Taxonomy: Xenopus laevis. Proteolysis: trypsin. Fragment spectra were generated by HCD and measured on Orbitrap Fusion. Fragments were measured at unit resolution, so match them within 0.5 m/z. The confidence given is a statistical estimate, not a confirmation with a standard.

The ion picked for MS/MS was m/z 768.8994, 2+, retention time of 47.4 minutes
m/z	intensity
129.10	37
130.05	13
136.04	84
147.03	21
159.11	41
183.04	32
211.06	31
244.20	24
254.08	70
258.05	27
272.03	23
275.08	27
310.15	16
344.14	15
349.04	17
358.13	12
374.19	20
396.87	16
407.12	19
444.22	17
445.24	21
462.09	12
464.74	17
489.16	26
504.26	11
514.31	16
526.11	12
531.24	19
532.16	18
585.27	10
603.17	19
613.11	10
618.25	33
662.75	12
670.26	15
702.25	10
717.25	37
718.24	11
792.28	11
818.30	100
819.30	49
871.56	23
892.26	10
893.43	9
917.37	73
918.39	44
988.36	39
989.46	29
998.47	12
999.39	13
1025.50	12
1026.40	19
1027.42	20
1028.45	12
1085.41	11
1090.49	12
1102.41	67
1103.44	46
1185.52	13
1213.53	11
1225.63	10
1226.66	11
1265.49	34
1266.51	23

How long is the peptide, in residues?
Peptide length = 14 residues.

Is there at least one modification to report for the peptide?
Modifications to report: none.

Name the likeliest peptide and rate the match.
1. ASLYNAVTVEDVQK [0.99]

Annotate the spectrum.
136.04 immonium Y; 147.03 y1; 159.11 b2; 244.20 a3; 254.08 b3-H2O; 258.05 y2-NH3; 272.03 b3; 275.08 y2; 374.19 y3; 407.12 a4; 489.16 y4; 531.24 b5-H2O; 603.17 b6-NH3; 618.25 y5; 702.25 b7-NH3; 717.25 y6; 718.24 y6 13C; 792.28 a8; 818.30 y7; 819.30 y7 13C; 917.37 y8; 918.39 y8 13C; 988.36 y9; 989.46 y9 13C; 1085.41 y10-NH3; 1102.41 y10; 1103.44 y10 13C; 1265.49 y11; 1266.51 y11 13C